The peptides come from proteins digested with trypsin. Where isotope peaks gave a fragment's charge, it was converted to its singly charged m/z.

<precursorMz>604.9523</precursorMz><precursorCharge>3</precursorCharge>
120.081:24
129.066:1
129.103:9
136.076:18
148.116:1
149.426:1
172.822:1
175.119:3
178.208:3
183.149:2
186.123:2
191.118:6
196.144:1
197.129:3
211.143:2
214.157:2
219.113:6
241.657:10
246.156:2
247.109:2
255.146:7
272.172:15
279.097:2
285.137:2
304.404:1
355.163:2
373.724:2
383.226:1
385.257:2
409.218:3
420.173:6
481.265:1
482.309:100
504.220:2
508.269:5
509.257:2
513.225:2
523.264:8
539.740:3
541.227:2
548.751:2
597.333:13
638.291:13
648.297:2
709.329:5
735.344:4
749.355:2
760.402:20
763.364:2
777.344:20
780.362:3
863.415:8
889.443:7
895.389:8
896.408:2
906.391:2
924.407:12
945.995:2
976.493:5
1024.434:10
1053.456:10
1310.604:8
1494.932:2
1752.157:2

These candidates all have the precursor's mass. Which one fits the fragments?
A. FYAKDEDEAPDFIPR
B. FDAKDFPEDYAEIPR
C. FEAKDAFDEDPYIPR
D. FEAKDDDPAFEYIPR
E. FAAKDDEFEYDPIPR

E, that is, FAAKDDEFEYDPIPR.

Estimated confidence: confident, 99%
Annotated peaks: 175.12 y1, 272.17 y2, 385.26 y3, 482.31 y4, 241.66 y4^2, 597.33 y5, 760.40 y6, 889.44 y7, 219.11 b2, 648.30 b6, 777.34 b7, 924.41 b8, 1053.46 b9, 255.15 y2-NH3, 906.39 b8-H2O, 191.12 a2, 183.15 int. PI-CO, 211.14 int. PI, 279.10 int. YD, 120.08 imm(F), 136.08 imm(Y)